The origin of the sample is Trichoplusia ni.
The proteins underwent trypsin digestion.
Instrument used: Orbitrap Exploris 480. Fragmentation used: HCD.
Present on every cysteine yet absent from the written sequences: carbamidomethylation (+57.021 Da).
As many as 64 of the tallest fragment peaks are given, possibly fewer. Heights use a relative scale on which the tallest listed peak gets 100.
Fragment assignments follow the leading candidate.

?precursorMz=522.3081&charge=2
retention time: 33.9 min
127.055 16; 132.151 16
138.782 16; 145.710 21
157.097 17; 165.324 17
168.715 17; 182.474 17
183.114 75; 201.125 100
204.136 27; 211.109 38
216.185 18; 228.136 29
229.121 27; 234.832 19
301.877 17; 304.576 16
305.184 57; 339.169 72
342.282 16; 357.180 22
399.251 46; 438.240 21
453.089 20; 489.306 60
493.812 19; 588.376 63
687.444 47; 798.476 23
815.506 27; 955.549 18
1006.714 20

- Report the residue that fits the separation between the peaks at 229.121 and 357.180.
  The difference is 128.059, which corresponds to glutamine (Q), residue mass 128.059.

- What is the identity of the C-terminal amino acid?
  K, lysine.

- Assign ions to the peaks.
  {"204.14": "y2 +GK", "305.18": "y3 +T", "489.31": "y5 +AI", "588.38": "y6 +V", "687.44": "y7 +V", "815.51": "y8 +Q", "229.12": "b2 +EV", "357.18": "b3 +Q", "798.48": "y8-NH3", "399.25": "y8-H2O++", "211.11": "b2-H2O", "339.17": "b3-H2O", "438.24": "b4-H2O", "201.13": "a2", "228.14": "int(VQ)"}

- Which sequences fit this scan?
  {"EVQVVAITGK": "99%"}